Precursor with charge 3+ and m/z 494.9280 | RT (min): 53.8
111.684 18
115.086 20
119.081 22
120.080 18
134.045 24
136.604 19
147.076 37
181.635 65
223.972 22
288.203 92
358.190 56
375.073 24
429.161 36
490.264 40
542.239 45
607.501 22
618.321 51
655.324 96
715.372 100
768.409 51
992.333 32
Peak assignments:
ion	m/z
y2	288.20
y6^2+	358.19
b4	429.16
y4	490.26
b5	542.24
y5	618.32
b6	655.32
y6	715.37
b7	768.41
First choice: SM[+15.9949]GHILIPQSDLR
Match probability: 90%
Lower-ranked matches: SMGH[+15.9949]ILIPQSDLR (prob. 5%)
These differ only in where the modification sits.
Molecular formula: C63H107N19O20S | Calculated mass: 1481.7660 Da | Share of listed intensity explained: 64% | Observed mass: 1481.762 Da | Cleavage: one end was not made by the enzyme | Stretches of unproven order: S1-H4, S10-D11, L12-R13

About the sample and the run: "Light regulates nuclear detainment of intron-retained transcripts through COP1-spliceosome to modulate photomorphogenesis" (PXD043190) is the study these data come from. Derived from Arabidopsis thaliana. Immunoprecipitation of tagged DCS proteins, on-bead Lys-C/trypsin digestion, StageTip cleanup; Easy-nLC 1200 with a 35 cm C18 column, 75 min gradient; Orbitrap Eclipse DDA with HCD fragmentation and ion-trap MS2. Sample conditions: genotype: DCS1 overexpression (YFP tag); treatment: immunoprecipitation bait DCS1 (YFP tag). The sample was digested using trypsin. Precursors were fragmented using HCD.